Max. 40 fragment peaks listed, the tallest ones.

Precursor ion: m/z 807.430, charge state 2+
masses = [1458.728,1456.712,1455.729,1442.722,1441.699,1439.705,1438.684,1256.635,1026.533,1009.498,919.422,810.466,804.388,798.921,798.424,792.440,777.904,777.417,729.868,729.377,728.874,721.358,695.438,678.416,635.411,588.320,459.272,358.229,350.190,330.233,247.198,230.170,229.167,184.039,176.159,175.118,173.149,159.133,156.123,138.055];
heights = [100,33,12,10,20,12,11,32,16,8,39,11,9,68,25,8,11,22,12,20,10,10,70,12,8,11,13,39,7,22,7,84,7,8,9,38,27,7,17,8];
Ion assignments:
- 175.118: y1
- 695.438: y3
- 810.466: y4
- 1026.533: y6
- 1256.635: y8
- 358.229: b1
- 459.272: b2
- 588.320: b3
- 804.388: b5
- 919.422: b6
- 678.416: y3-NH3
- 1009.498: y6-NH3
- 330.233: a1
- 798.424: parent-H2O^2+
- 798.921: parent-NH3^2+
- 230.170: tag ion
Candidate: [TMT6plex]-QTESEDK[TMT6plex]YR
Reliability: 99%
Competing matches: nothing close
Modifications: a TMT 6/10/11-plex tag on the N-terminus and a TMT 6/10/11-plex tag on K7
Molecular formula: C63[13C]8H114N16[15N]2O24
Monoisotopic mass: 1612.8462 Da
Intensity explained: 56%
Bond coverage: 6 of 8
Measured neutral mass: 1612.845 Da
Stretches of unproven order: S4-E5, K7-Y8

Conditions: Origin (species): Bos taurus. Sample conditions: strain: Holstein; material: blood plasma. Protein cleavage by trypsin. Source instrument: Q Exactive Plus.